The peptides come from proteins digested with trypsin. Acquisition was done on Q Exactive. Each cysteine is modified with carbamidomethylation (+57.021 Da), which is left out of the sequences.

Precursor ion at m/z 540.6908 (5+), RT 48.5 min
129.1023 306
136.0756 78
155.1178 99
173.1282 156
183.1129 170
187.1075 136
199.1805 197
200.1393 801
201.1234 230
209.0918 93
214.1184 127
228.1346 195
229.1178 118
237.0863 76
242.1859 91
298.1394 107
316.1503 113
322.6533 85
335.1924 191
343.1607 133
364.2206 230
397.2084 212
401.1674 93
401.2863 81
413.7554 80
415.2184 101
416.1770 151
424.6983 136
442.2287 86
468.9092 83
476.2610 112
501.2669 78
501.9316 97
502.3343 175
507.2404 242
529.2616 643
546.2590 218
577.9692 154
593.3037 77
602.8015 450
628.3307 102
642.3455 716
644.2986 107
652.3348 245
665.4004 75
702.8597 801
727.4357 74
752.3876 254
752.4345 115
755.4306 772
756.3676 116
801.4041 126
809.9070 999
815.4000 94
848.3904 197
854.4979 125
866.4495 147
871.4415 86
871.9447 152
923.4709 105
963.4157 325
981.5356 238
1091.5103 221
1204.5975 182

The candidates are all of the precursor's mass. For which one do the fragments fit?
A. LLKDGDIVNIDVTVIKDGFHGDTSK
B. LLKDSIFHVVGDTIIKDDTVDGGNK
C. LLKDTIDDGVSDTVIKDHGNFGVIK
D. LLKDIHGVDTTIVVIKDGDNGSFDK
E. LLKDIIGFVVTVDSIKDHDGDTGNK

Option A. In terms of matched b and y ions, the counts are 23 for A, 1 for B, 0 for C, 0 for D and 0 for E.

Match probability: 0.99
Ion assignments: y(3) 335.19, y(5) 507.24, y(6) 644.30, y(6)^2 322.65, y(8) 848.39, y(8)^2 424.70, y(9) 963.42, y(10) 1091.51, y(10)^2 546.26, y(11) 1204.60, y(11)^2 602.80, y(12)^2 652.33, y(13)^2 702.86, y(13)^3 468.91, y(14)^2 752.39, y(14)^3 501.93, y(15)^2 809.91, y(16)^2 866.45, y(16)^3 577.97, y(17)^2 923.47, b(6) 642.35, b(7) 755.43, b(8) 854.50, y(1)-H2O 129.10, b(9)-NH3^2 476.26, a(2) 199.18, a(7) 727.44, internal-VT-CO 173.13, internal-VT-H2O 183.11, internal-NI-CO 200.14, internal-VT 201.12, internal-VN 214.12, internal-NI 228.13, internal-DI 229.12, internal-LK 242.19, internal-DVT-H2O 298.14, internal-DVT 316.15, internal-NID 343.16, internal-DGDI 401.17, internal-DVTV 415.22, internal-KDGD 416.18, internal-DIVN 442.23